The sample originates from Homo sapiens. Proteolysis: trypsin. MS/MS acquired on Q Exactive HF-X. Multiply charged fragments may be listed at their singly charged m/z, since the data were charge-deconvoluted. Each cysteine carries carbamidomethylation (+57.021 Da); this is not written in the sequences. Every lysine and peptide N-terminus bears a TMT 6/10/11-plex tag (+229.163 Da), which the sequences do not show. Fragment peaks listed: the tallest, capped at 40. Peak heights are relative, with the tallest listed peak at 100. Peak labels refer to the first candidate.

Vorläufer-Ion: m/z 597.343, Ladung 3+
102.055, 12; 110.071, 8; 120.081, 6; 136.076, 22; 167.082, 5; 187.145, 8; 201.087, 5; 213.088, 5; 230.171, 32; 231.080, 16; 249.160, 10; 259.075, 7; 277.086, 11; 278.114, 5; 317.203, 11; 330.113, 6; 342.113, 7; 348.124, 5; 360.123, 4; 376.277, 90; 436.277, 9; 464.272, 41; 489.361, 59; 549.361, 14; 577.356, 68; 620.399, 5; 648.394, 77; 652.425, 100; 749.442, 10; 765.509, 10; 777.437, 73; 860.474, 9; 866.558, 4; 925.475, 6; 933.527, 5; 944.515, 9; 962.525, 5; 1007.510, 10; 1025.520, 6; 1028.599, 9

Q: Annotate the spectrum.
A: 376.277 y1+ +K; 489.361 y2+ +I; 652.425 y3+ +Y; 765.509 y4+ +I; 866.558 y5+ +T; 317.203 b1+ +S; 464.272 b2+ +F; 577.356 b3+ +I; 648.394 b4+ +A; 777.437 b5+ +E; 1025.520 b7+ +M(ox)T; 860.474 b6-CH4SO+; 1007.510 b7-H2O+; 436.277 a2+; 549.361 a3+; 620.399 a4+; 749.442 a5+; 201.087 AE internal; 259.075 EM(ox)-H2O internal; 277.086 EM(ox) internal; 330.113 AEM(ox)-H2O internal; 348.124 AEM(ox) internal; 102.055 Imm-E; 120.081 Imm-F; 136.076 Imm-Y; 230.171 whole tag

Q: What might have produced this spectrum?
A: SFIAEM(ox)TIYIK
Reliability: 99%
Close rivals: none found

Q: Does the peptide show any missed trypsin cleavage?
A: No, none.

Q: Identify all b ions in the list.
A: b1, b2, b3, b4, b5 and b7.

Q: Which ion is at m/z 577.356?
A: mz=577.356; ion=b3+; description=the first 3 residues (SFI), charge 1+